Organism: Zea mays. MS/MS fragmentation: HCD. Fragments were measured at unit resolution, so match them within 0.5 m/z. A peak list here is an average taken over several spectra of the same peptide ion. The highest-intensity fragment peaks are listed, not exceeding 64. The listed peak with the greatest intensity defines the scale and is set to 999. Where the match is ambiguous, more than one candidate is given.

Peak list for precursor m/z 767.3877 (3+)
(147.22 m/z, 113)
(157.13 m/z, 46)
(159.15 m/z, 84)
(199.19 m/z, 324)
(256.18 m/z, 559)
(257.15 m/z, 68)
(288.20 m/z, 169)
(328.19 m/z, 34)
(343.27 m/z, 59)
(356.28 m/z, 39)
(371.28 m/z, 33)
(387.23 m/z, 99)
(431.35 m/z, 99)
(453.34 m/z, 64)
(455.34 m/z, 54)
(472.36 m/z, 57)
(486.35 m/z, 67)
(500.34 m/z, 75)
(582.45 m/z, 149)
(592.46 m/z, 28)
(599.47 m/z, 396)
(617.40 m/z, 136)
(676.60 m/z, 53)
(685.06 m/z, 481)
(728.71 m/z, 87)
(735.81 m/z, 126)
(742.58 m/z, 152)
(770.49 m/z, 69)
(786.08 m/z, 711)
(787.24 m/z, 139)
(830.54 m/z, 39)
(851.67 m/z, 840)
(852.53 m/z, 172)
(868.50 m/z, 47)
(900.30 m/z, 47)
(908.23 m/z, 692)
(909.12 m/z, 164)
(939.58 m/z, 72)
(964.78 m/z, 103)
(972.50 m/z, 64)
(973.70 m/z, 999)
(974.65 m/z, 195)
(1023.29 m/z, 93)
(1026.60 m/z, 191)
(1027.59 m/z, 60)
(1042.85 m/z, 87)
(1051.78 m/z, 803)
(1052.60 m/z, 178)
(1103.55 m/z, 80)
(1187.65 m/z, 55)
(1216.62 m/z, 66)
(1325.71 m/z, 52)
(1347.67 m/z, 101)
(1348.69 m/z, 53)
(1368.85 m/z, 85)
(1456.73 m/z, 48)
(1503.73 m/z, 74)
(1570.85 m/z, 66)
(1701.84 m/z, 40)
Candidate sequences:
#1 VVGVMLMSDGQQNRGEPAANVK (high)
Monoisotopic mass: 2299.1413 Da
Intensity explained: 69%
Bond coverage: 11 of 21
Marked peaks:
* 147.22 = y1
* 431.35 = y4
* 592.46 = y11^2
* 1368.85 = y13
* 685.06 = y13^2
* 742.58 = y14^2
* 1570.85 = y15
* 786.08 = y15^2
* 908.23 = y17^2
* 973.70 = y18^2
* 1023.29 = y19^2
* 1051.78 = y20^2
* 199.19 = b2
* 256.18 = b3
* 486.35 = b5
* 900.30 = b17^2
* 343.27 = y3-NH3
* 582.45 = y6-NH3
* 964.78 = y18-H2O^2
* 1042.85 = y20-H2O^2
* 972.50 = b10-NH3
* 599.47 = y6 or b6
* 851.67 = y16^2 or b16^2